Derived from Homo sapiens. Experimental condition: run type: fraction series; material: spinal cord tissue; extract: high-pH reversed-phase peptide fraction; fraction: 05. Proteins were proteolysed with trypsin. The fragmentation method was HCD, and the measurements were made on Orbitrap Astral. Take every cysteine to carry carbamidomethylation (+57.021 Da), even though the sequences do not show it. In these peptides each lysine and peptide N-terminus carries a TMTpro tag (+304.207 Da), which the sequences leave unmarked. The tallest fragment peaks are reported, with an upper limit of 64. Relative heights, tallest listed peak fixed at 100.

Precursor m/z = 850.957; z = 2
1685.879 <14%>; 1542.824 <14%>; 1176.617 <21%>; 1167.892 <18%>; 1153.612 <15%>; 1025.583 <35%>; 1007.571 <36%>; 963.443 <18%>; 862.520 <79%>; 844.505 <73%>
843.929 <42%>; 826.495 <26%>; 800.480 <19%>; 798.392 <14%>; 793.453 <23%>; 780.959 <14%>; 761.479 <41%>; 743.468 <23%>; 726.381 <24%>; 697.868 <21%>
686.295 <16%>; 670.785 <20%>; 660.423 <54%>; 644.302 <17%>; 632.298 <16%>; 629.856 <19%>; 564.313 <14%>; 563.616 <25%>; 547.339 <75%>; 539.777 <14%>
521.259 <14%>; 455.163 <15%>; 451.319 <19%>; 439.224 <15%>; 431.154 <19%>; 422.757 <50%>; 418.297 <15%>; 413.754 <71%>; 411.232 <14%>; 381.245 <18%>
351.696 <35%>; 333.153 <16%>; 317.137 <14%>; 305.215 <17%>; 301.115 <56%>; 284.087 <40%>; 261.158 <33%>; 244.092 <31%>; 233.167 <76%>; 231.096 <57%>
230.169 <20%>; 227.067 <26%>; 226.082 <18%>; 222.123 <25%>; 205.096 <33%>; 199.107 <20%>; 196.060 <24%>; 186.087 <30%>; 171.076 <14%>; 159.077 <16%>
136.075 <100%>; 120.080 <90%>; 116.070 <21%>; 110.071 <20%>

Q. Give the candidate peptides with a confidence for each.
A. LELTTYLFGQDP
Estimated probability: 0.99

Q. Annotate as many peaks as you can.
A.
136.075: imm(Y)
120.080: imm(F)
862.520: b5
547.339: b2
844.505: b5-H2O
231.096: y2
301.115: GQD internal
660.423: b3
1007.571: b6-H2O
1025.583: b6
116.070: y1
305.215: intact tag
333.153: FGQ internal
418.297: b1

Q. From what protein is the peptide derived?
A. Sigma non-opioid intracellular receptor 1 (SIGMAR1, Q99720), residues 212 to 223.

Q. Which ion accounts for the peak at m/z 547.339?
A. The ion b2 gives the peak at m/z 547.339; it corresponds to the first 2 residues (LE), charge 1+.

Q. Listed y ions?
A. y1 and y2.